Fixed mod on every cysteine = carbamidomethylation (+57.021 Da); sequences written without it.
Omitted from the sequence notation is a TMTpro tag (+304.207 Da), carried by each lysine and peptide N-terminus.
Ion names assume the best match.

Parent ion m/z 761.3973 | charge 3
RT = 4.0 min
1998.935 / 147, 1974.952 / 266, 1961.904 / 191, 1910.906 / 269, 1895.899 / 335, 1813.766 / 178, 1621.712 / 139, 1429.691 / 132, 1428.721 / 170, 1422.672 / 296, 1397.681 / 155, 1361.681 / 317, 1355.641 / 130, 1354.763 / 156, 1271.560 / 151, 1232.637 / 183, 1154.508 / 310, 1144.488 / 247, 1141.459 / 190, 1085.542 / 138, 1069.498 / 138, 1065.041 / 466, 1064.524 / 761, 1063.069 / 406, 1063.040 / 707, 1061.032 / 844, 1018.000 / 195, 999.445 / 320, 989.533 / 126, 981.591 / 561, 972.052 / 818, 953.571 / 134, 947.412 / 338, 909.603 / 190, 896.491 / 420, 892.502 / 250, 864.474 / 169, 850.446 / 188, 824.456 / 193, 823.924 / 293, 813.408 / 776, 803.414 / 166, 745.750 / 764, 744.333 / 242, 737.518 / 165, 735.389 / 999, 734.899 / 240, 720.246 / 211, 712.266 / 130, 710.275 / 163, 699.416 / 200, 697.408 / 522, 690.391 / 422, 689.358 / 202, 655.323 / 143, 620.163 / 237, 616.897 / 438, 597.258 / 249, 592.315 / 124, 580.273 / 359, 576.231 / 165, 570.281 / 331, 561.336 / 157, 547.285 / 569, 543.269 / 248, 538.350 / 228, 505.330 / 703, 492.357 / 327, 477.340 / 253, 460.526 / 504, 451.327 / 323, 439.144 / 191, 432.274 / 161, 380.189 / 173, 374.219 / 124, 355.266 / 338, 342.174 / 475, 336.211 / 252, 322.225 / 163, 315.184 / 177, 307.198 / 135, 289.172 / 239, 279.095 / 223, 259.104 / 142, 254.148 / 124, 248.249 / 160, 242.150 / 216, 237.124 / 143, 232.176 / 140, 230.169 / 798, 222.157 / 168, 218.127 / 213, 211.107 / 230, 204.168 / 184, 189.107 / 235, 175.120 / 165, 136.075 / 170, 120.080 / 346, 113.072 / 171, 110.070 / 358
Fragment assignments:
y1+ 451.33
y2+ 538.35
b7++ 735.39
b1+ 737.52
y4+ 813.41
b3+ 981.59
b6+ 1354.76
Candidate: KEDMELDDCSK
P(correct): 0.90
Other candidates: none found
Calculated mass: 2281.1752 Da | Bonds covered: 6 of 10 | Protein match: Sarcoplasmic/endoplasmic reticulum calcium ATPase 3 (ATP2A3, Q93084) | Residues: 573-583

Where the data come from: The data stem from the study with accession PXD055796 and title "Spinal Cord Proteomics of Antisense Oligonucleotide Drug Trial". The sample derives from Homo sapiens. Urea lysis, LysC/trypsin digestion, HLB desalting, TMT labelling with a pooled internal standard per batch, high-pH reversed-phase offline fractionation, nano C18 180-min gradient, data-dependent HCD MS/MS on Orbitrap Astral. Sample conditions: run type: fraction series; material: spinal cord tissue; extract: high-pH reversed-phase peptide fraction; fraction: 60. Enzyme: trypsin. Recorded with HCD fragmentation (instrument: Orbitrap Astral).